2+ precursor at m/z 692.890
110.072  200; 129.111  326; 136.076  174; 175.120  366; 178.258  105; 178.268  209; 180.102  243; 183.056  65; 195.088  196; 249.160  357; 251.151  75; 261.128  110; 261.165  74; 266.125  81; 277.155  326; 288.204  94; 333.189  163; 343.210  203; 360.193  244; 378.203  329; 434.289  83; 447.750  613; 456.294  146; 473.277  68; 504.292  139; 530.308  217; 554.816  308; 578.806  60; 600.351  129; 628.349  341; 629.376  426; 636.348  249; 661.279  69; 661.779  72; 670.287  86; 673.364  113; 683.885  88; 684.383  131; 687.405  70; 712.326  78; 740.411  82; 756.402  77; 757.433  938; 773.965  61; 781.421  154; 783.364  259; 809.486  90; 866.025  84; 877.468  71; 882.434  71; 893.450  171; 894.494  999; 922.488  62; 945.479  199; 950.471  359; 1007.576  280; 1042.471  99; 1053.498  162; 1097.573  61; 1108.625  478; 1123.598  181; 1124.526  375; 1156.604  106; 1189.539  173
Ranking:
1. IYTLHQVNQIR 0.99
Monoisotopic mass: 1383.7623 Da | Backbone bonds with an ion: 9 of 10 | Protein: Plasmid partitioning protein RepAa2 (repAa2, Q2K2C5) | Protein positions: 85-95 | Taxon: Rhizobium etli | Precursor neutral mass: 1383.765 Da | Residues the ladder does not order: N8-Q9
Interpreted peaks: 110.072 (H immonium) | 136.076 (Y immonium) | 175.120 (y1) | 249.160 (a2) | 251.151 (int(LH)) | 266.125 (int(HQ)) | 277.155 (b2) | 288.204 (y2) | 360.193 (b3-H2O) | 378.203 (b3) | 447.750 (y7++) | 473.277 (b4-H2O) | 504.292 (y8++) | 530.308 (y4) | 554.816 (y9++) | 600.351 (a5) | 628.349 (b5) | 629.376 (y5) | 636.348 (y10++) | 683.885 (precursor-H2O++) | 684.383 (precursor-NH3++) | 740.411 (y6-NH3) | 756.402 (b6) | 757.433 (y6) | 877.468 (y7-NH3) | 894.494 (y7) | 1007.576 (y8) | 1097.573 (b9) | 1108.625 (y9)
Probable co-eluting peptide: IM[+15.9949]AGNVATYDGTR, 2+, precursor 692.83. Ions: 261.128 (b2) | 333.189 (y3) | 712.326 (y6) | 783.364 (y7) | 882.434 (y8) | 1053.498 (y10)

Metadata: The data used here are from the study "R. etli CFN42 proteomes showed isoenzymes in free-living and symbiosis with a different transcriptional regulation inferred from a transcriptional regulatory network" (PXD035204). The origin of the sample is Rhizobium etli CFN 42. Sample details: strain: CFN42; material: free-living cells; setting: free-living culture; time: 6 h growth; medium: minimal medium with ammonium chloride and succinate. Proteins were cut into peptides with trypsin. Instrument and fragmentation method: LTQ, HCD.